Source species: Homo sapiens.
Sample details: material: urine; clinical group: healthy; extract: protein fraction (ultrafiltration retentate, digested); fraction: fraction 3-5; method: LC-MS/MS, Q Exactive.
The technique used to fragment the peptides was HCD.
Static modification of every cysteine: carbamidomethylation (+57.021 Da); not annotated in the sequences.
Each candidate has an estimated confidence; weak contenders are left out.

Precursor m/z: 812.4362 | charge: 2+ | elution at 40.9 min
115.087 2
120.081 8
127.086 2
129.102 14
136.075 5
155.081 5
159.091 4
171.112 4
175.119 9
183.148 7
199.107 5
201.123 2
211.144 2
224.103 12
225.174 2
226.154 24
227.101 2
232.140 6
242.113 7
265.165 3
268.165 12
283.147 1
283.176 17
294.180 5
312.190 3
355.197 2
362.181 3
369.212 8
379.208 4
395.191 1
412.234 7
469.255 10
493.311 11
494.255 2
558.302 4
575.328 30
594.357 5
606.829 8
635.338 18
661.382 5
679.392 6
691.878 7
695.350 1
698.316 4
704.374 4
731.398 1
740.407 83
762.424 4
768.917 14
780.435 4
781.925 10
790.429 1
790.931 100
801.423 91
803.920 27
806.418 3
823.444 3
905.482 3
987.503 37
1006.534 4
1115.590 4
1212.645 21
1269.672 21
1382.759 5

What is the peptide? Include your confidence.
[+43.0058]-TPLGPKWPEPVFGR
ID confidence: 99%
Competing matches: none

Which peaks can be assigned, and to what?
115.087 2 none
120.081 8 F immonium
127.086 2 internal GP-CO
129.102 14 none
136.075 5 none
155.081 5 internal GP
159.091 4 W immonium
171.112 4 internal LG
175.119 9 y1
183.148 7 internal PL-CO
199.107 5 internal PE-CO
201.123 2 none
211.144 2 internal PL
224.103 12 b2-H2O
225.174 2 none
226.154 24 internal PK
227.101 2 internal PE
232.140 6 y2
242.113 7 b2
265.165 3 none
268.165 12 internal PLG
283.147 1 none
283.176 17 internal GPK
294.180 5 none
312.190 3 none
355.197 2 b3
362.181 3 y3-NH3
369.212 8 none
379.208 4 y3
395.191 1 none
412.234 7 internal PKW
469.255 10 internal GPKW
493.311 11 internal PLGPK
494.255 2 y8²⁺
558.302 4 y9²⁺
575.328 30 y5
594.357 5 none
606.829 8 y10²⁺
635.338 18 y11²⁺
661.382 5 none
679.392 6 internal PLGPKW
691.878 7 y12²⁺
695.350 1 none
698.316 4 none
704.374 4 y6
731.398 1 y13-H2O²⁺
740.407 83 y13²⁺
762.424 4 none
768.917 14 none
780.435 4 none
781.925 10 none
790.429 1 none
790.931 100 none
801.423 91 y7
803.920 27 prec-NH3²⁺
806.418 3 b7-NH3
823.444 3 b7
905.482 3 none
987.503 37 y8
1006.534 4 none
1115.590 4 y9
1212.645 21 y10
1269.672 21 y11
1382.759 5 y12

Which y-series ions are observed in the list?
y1, y2, y3, y5, y6, y7, y8, y9, y10, y11, y12 and y13.

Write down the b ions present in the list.
b2, b3 and b7.

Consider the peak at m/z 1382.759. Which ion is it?
The signal at m/z 1382.759 corresponds to y12, namely the last 12 residues (LGPKWPEPVFGR), charge 1+.